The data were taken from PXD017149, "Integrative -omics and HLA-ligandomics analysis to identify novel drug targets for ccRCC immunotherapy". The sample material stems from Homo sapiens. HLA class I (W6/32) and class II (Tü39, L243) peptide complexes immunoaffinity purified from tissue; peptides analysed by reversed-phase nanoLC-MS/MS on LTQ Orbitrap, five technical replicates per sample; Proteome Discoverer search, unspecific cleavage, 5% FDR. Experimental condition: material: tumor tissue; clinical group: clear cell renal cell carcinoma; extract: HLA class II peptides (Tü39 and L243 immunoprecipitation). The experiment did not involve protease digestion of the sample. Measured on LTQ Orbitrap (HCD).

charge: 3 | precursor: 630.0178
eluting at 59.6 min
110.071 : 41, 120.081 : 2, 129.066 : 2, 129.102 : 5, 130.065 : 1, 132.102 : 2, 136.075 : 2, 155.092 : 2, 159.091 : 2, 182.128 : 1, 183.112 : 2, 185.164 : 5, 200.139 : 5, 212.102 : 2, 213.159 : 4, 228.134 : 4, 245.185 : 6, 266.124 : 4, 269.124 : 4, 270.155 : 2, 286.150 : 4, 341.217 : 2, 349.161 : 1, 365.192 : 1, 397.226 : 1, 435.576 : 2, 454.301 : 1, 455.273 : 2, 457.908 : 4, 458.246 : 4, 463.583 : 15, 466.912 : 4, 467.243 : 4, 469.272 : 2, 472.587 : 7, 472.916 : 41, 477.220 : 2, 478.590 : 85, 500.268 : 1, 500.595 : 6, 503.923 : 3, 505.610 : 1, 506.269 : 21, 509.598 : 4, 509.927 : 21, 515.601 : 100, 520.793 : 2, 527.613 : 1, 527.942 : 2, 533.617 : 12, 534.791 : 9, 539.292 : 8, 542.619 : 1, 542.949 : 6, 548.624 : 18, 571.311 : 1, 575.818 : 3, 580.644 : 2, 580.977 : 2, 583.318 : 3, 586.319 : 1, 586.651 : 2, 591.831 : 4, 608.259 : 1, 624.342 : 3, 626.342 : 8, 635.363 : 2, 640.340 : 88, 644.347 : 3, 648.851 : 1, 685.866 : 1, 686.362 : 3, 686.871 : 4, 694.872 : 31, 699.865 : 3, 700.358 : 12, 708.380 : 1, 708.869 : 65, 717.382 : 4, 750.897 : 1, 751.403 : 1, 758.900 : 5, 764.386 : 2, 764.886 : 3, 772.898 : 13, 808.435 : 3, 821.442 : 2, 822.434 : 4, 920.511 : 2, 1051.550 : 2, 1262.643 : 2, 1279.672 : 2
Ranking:
1) ERPRLWVMPNHQVLL	very strong
Intensity explained: 36%
Backbone bonds with an ion: 10 of 14
Fragment ions: 132.102 (y1); 245.185 (y2); 286.150 (b2); 270.155 (b4++); 469.272 (b7++); 534.791 (b8++); 583.318 (b9++); 1279.672 (b10); 640.340 (b10++); 708.869 (b11++); 772.898 (b12++); 822.434 (b13++); 454.301 (y4-H2O); 269.124 (b2-NH3); 365.192 (b3-H2O); 635.363 (b5-NH3); 821.442 (b6-NH3); 920.511 (b7-NH3); 1051.550 (b8-NH3); 1262.643 (b10-NH3); 699.865 (b11-H2O++); 700.358 (b11-NH3++); 764.386 (b12-NH3++); 624.342 (prec-NH3+++); 341.217 (int(QVL)); 349.161 (int(PNH)); 477.220 (int(PNHQ)); 110.071 (immonium H); 159.091 (immonium W); 764.886 (b12-NH3++ 13C)